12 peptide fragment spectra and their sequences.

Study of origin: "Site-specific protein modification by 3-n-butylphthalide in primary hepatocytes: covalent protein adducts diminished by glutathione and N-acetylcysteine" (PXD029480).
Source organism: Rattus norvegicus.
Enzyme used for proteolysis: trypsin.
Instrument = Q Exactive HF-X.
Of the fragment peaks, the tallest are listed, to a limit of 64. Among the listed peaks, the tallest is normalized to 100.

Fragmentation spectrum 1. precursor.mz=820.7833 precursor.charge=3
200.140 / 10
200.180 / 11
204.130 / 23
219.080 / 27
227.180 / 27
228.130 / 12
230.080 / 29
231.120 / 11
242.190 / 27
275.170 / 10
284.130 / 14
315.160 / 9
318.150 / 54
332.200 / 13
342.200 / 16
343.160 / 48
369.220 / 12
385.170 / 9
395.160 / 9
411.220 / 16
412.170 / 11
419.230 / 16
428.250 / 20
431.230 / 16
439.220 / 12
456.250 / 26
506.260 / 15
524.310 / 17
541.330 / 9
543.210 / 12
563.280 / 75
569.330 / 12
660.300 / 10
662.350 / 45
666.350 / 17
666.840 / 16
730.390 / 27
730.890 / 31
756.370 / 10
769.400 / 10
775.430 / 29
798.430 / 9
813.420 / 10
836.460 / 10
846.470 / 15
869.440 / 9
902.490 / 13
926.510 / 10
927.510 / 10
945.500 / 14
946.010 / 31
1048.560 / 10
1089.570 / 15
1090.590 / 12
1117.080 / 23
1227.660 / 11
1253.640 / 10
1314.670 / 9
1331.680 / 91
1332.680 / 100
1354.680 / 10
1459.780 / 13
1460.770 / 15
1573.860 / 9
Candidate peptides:
1. ILDNLSMVIKPGETTALVGSSGAGK via the M+2 peak, very strong, 99%
Peaks accounted for: 1332.680: y15 isotope, 1331.680: y15, 563.280: y7, 318.150: int(SMV), 343.160: int(LDN), 662.350: y8, 946.010: y20^2 isotope, 730.890: y16^2 isotope, 775.430: y9, 730.390: y16^2, 456.250: b4, 428.250: a4, 666.350: y15^2, 419.230: y5, 342.200: b3, 431.230: int(LSMV), 846.470: y10, 506.260: y6, 945.500: y20^2, 1459.780: y16, 439.220: b4-17, 569.330: b5, 275.170: y3, 769.400: b7-18, 1048.560: y12, 836.460: y18^2, 385.170: int(PGET), 798.430: b15-17^2, 869.440: b8-17, 315.160: y4-17, 1314.670: y15-17

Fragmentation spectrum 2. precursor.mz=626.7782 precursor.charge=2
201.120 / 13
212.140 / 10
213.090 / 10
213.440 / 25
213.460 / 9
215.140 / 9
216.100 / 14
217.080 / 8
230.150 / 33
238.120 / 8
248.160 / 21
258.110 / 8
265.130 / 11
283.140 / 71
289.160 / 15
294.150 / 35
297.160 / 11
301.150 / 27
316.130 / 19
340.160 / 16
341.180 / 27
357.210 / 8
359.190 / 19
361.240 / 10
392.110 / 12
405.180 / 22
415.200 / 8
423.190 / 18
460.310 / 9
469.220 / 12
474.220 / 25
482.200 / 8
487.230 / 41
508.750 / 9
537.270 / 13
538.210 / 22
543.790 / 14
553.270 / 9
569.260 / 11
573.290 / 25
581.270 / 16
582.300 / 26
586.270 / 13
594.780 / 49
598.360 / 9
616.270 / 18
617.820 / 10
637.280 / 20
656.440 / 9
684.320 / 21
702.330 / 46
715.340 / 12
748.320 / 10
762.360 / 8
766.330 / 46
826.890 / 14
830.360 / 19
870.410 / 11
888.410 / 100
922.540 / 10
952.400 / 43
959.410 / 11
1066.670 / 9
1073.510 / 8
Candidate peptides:
1. DGKWEVDEM[Oxidation]K, very strong, 99%
Peaks accounted for: 888.410: y7-64, 283.140: b3-18, 594.780: prec-64^2, 702.330: y6-64, 766.330: y6, 952.400: y7, 487.230: b4, 294.150: y2, 230.150: y2-64, 301.150: b3, 474.220: y4-64, 573.290: y5-64, 405.180: y3-18, 538.210: y4, 637.280: y5, 359.190: y3-64, 830.360: b7, 616.270: b5, 423.190: y3, 392.110: int(DEM[Oxidation]), 715.340: b6, 469.220: b4-18, 959.410: b8, 569.260: y9^2, 748.320: y6-18, 415.200: int(WEV)

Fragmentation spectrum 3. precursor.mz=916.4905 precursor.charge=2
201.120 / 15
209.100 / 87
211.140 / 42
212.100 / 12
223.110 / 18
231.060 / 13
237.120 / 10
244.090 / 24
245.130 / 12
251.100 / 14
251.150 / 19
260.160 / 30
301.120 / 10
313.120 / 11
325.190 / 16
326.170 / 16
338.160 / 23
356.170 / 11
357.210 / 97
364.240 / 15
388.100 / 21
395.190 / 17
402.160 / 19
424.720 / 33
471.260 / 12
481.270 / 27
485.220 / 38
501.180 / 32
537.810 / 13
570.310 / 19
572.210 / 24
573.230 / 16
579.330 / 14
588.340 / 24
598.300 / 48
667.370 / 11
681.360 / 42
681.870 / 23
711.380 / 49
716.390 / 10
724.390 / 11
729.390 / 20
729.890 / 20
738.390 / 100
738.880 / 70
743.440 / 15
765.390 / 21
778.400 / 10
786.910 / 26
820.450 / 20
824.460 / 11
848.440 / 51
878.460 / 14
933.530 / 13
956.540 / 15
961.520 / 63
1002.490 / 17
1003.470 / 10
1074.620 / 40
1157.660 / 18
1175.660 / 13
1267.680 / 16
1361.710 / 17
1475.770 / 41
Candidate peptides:
1. HAFEIIHLLTGENPLQ, very strong, 99%
Peaks accounted for: 738.390: b13^2, 357.210: y3, 209.100: b2, 961.520: b8, 848.440: b7, 711.380: b6, 598.300: b5, 681.360: b12^2, 1475.770: b13, 1074.620: b9, 485.220: b4, 260.160: y2, 481.270: b8^2, 786.910: b14^2, 588.340: b10^2, 338.160: b3-18, 820.450: a7, 729.890: y13-18^2, 729.390: b13-18^2, 402.160: int(TGEN), 251.150: int(IH), 1157.660: b10-18, 1361.710: b12, 325.190: int(NPL), 579.330: b10-18^2, 933.530: a8, 1175.660: b10, 537.810: b9^2, 471.260: y4, 356.170: b3, 778.400: b14-17^2

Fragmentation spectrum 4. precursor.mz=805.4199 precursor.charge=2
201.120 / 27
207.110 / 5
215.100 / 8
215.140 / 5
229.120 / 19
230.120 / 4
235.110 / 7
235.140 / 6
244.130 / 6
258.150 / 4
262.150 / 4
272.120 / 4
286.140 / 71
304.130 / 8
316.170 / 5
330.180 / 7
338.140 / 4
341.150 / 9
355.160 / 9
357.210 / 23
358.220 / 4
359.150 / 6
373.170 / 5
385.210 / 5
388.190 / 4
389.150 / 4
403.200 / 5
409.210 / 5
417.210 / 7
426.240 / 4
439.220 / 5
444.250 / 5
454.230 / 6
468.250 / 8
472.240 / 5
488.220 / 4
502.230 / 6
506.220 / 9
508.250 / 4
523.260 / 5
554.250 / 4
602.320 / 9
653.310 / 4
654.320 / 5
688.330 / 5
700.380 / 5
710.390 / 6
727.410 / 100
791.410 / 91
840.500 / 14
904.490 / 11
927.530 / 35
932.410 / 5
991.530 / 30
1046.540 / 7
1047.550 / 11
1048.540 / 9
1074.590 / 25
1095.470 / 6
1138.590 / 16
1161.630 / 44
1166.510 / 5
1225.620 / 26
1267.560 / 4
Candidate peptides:
1. IGDVSFSIPSVM[Oxidation]VSR, strong, 95%
2. IGDVSFSIP[Oxidation]SVMVSR, very weak, 5%
The peaks do not settle the modification site.
Peaks accounted for under the best match: 727.410: y7-64, 791.410: y7, 286.140: b3, 1161.630: y11-64, 927.530: y9-64, 991.530: y9, 1225.620: y11, 1074.590: y10-64, 357.210: a4, 1138.590: y10, 904.490: y8, 454.230: b5-18, 688.330: b7-18, 472.240: b5, 385.210: b4, 262.150: y2, 508.250: y4

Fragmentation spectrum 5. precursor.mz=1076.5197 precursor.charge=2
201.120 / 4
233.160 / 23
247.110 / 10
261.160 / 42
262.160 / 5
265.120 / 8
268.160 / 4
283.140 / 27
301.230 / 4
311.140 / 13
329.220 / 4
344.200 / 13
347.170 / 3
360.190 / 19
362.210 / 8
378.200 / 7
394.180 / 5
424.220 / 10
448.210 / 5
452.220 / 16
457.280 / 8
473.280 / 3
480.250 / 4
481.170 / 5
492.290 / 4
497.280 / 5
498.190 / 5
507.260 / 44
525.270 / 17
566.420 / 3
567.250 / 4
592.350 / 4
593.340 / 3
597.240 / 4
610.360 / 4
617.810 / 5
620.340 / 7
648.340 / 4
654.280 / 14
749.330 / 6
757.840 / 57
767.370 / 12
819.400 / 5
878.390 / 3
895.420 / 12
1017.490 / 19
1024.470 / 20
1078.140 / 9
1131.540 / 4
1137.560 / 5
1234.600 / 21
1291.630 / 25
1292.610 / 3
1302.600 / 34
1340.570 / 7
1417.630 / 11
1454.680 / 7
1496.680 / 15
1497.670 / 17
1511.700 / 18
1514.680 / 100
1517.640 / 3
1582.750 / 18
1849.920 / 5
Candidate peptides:
1. FLYTIPN[Deamidated]GNNPTGNSLTGDR, very strong, 98%
Peaks accounted for: 1514.680: y15, 757.840: y15^2, 507.260: b4-18, 261.160: b2, 1302.600: y13, 1017.490: y10, 360.190: int(LYT-18), 1497.670: y15-17, 525.270: b4, 1496.680: y15-18, 1417.630: y14, 424.220: b3, 265.120: int(YT), 620.340: b5-18, 378.200: int(LYT), 749.330: y15-17^2, 819.400: y8, 498.190: int(PN[Deamidated]GNN), 448.210: y4, 1131.540: y11, 648.340: y6, 347.170: y3

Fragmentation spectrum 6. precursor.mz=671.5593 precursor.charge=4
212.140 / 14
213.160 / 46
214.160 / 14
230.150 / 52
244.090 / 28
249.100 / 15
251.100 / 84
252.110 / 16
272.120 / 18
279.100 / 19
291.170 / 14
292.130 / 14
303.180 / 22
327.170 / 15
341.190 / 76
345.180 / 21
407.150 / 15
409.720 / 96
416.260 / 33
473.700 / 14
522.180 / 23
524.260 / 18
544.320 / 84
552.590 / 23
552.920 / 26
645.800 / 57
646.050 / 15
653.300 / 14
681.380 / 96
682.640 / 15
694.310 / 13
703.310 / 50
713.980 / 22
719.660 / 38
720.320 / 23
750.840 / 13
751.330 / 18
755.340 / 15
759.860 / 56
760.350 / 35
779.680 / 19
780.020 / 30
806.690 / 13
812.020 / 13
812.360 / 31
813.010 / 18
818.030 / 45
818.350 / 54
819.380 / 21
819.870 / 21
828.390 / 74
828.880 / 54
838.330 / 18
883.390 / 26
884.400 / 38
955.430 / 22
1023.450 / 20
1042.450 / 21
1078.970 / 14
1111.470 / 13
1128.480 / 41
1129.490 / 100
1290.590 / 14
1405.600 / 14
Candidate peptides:
1. TKDYQDFQHLDNENDHHQLQR via the M+2 peak, very strong, 99%
Peaks accounted for: 681.380: y5, 409.720: y6^2, 251.100: int(DY-28), 544.320: y4, 341.190: y5^2, 828.390: y13^2, 645.800: y10^2, 759.860: y12^2, 230.150: b2, 703.310: y11^2, 818.030: y19^3, 416.260: y3, 780.020: y18^3 isotope, 552.920: y13^3 isotope, 552.590: y13^3, 522.180: int(DYQD), 303.180: y2, 819.870: y13-17^2, 345.180: b3, 819.380: y13-18^2, 1023.450: y16^2, 779.680: y18^3, 279.100: int(DY), 751.330: b6, 524.260: y8^2, 327.170: b3-18, 682.640: y16^3, 292.130: int(YQ), 1405.600: y11, 1290.590: y10, 1078.970: y17-17^2, 212.140: b2-18, 694.310: y11-18^2, 750.840: y12-18^2

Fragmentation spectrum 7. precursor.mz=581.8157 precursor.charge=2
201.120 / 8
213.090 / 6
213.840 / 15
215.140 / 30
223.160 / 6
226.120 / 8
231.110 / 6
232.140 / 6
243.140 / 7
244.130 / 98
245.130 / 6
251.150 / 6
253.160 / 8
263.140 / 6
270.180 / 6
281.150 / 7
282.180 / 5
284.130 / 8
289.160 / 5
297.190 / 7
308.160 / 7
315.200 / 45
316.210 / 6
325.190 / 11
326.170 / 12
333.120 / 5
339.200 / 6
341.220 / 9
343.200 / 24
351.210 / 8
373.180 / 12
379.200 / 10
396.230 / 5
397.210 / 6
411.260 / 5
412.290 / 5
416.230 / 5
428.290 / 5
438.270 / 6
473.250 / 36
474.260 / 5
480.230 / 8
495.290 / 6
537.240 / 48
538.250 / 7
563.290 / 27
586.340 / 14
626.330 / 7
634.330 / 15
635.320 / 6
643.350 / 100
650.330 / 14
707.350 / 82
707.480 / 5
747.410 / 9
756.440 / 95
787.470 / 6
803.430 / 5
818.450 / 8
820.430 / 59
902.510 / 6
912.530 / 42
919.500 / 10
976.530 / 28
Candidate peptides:
1. SVGVLGLGTM[Oxidation]GR, very strong, 99%
Peaks accounted for: 643.350: y7-64, 244.130: b3, 756.440: y8-64, 707.350: y7, 820.430: y8, 537.240: y5, 315.200: a4, 912.530: y10-64, 473.250: y5-64, 976.530: y10, 343.200: b4, 650.330: y6, 325.190: b4-18, 919.500: y9, 341.220: int(LGLG), 480.230: y4, 226.120: b3-18, 438.270: b5-18, 495.290: b6-18, 232.140: y2, 270.180: int(GVL)

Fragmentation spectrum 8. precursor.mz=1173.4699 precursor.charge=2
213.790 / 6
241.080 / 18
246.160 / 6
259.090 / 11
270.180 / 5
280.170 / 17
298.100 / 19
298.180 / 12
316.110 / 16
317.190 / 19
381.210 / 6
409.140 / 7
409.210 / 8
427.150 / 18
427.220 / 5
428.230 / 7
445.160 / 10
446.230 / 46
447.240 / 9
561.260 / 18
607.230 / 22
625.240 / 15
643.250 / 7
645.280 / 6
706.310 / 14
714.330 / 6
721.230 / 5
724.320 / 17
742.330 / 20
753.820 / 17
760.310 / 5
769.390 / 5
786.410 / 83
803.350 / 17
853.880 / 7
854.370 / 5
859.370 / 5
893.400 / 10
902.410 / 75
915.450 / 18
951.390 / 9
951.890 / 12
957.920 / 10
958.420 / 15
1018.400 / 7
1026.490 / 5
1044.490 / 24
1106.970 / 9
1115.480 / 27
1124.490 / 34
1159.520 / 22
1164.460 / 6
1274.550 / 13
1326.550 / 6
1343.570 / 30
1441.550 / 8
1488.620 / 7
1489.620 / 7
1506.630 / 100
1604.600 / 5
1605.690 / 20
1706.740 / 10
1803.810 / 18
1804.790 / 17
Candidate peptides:
1. EGEEPTVYS[Phospho]DDEEPKDEAAR, very strong, 98%
Peaks accounted for: 1506.630: y13-98, 786.410: y7, 902.410: y16-98^2, 446.230: y4, 1124.490: prec-98^2, 1343.570: y12-98, 1044.490: y9, 1159.520: y10, 1605.690: y14-98, 742.330: b7, 298.100: b3-18, 317.190: y3, 427.150: b4-18, 241.080: int(EE-18), 1803.810: y16-98, 561.260: y5, 915.450: y8, 753.820: y13-98^2, 803.350: y14-98^2, 724.320: b7-18, 316.110: b3, 625.240: b6-18, 1274.550: y11, 951.890: y16^2 isotope, 259.090: int(EE), 445.160: b4, 1706.740: y15-98, 951.390: y16^2, 1441.550: y12, 853.880: y15-98^2, 643.250: b6, 428.230: y4-18, 1164.460: prec-18^2, 714.330: a7, 246.160: y2, 769.390: y7-17, 1026.490: y9-18, 427.220: int(EPTV), 1604.600: y13

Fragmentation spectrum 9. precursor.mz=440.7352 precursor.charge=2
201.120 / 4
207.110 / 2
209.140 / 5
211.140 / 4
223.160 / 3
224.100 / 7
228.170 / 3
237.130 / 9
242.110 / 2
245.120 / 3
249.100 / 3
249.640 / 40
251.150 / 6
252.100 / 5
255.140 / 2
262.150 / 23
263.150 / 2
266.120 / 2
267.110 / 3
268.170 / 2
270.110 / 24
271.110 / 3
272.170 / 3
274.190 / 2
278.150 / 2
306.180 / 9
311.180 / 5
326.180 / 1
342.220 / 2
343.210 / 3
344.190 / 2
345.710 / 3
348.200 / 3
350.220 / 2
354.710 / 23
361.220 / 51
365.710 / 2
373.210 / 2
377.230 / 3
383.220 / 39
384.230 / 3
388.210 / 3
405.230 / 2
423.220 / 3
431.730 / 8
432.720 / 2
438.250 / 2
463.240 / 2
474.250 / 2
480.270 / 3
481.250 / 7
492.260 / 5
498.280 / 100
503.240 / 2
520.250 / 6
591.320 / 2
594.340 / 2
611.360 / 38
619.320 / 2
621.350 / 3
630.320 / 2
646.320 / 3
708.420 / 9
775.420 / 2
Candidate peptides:
1. DGPLHVSR, very strong, 99%
Peaks accounted for: 498.280: y4, 361.220: y3, 249.640: y4^2, 383.220: y7^2, 611.360: y5, 270.110: b3, 354.710: y6^2, 262.150: y2, 708.420: y6, 306.180: y5^2, 431.730: prec-18^2, 481.250: y4-17, 520.250: b5, 251.150: int(LH), 252.100: b3-18, 245.120: y2-17, 480.270: y4-18, 348.200: int(PLH), 343.210: y3-18, 345.710: y6-18^2, 619.320: b6, 242.110: a3, 594.340: y5-17, 350.220: int(LHV), 344.190: y3-17, 591.320: a6

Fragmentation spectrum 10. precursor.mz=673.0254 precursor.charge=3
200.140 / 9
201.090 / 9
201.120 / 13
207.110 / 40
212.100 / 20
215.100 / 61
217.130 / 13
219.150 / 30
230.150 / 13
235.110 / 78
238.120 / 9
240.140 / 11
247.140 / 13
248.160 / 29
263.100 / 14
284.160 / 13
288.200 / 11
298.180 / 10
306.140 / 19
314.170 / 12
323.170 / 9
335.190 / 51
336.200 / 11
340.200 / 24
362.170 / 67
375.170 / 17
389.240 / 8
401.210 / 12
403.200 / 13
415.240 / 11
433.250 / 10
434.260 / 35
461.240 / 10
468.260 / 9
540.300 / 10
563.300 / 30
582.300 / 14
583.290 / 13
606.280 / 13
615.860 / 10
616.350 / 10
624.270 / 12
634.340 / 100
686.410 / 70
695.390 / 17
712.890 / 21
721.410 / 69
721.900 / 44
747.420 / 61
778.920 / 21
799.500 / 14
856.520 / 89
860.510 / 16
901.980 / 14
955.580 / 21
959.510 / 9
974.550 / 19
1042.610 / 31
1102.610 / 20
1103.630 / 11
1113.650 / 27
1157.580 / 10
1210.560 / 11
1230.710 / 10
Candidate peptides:
1. VDFVDPNKQNLIAEVSTK, very strong, 99%
Peaks accounted for: 634.340: y6, 721.410: y13^2, 362.170: b3, 747.420: y7, 215.100: b2, 335.190: y3, 434.260: y4, 563.300: y5, 248.160: y2, 340.200: int(PNK), 712.890: y13-17^2, 778.920: y14^2, 1102.610: y10, 974.550: y9, 860.510: y8, 901.980: y16^2, 263.100: int(DF), 582.300: int(PNKQN), 230.150: y2-18, 314.170: int(IAE), 461.240: b4, 615.860: y11^2, 1157.580: b10, 1230.710: y11, 959.510: y17^2

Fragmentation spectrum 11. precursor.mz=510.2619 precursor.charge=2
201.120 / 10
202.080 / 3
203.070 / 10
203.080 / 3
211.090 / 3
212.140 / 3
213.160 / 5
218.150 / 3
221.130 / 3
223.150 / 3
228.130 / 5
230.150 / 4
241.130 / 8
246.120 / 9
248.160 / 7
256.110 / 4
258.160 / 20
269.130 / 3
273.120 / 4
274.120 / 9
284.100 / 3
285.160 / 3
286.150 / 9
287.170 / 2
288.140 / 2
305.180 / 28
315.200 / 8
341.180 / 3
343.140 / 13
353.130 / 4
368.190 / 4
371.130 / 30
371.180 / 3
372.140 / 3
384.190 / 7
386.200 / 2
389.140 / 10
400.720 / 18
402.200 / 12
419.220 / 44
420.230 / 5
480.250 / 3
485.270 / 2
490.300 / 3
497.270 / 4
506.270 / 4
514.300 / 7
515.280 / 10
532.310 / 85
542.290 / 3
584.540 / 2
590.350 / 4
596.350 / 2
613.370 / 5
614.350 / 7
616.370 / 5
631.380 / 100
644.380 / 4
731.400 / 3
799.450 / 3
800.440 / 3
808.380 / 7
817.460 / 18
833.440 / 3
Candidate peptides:
1. DSWVLNGTK, very strong, 99%
Peaks accounted for: 631.380: y6, 532.310: y5, 419.220: y4, 371.130: b3-18, 305.180: y3, 817.460: y7, 400.720: y7-17^2, 402.200: y4-17, 515.280: y5-17, 389.140: b3, 203.070: b2, 274.120: int(SW), 614.350: y6-17, 514.300: y5-18, 248.160: y2, 613.370: y6-18, 213.160: int(VL), 256.110: int(SW-18), 273.120: int(NGT), 230.150: y2-18, 800.440: y7-17, 799.450: y7-18, 287.170: y3-18

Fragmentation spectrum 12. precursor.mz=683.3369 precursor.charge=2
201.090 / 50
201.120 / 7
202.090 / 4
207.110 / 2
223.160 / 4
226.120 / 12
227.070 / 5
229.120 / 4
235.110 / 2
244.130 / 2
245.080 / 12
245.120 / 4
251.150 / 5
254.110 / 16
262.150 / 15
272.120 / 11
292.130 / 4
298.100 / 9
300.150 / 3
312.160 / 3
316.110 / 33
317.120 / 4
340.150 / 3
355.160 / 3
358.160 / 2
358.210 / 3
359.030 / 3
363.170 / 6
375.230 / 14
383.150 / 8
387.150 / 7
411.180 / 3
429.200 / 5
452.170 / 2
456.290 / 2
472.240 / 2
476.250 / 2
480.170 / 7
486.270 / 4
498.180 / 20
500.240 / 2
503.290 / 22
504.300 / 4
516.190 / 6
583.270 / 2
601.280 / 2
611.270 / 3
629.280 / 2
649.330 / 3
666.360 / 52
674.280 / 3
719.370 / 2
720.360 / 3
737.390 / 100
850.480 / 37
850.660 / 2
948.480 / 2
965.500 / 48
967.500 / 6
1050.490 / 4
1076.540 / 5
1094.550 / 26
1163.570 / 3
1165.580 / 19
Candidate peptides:
1. EAAEDIAYQLSR, very strong, 99%
Peaks accounted for: 737.390: y6, 666.360: y5, 201.090: b2, 965.500: y8, 850.480: y7, 316.110: int(AED), 1094.550: y9, 503.290: y4, 498.180: b5-18, 1165.580: y10, 254.110: b3-18, 262.150: y2, 375.230: y3, 272.120: b3, 298.100: int(AED-18), 383.150: b4-18, 387.150: int(AAED), 516.190: b5, 1076.540: y9-18, 245.120: y2-17, 292.130: int(YQ), 486.270: y4-17, 358.210: y3-17, 720.360: y6-17, 340.150: int(EDI-18), 611.270: b6-18, 649.330: y5-17, 948.480: y8-17, 358.160: int(EDI), 476.250: int(IAYQ), 629.280: b6, 244.130: a3, 601.280: a6, 719.370: y6-18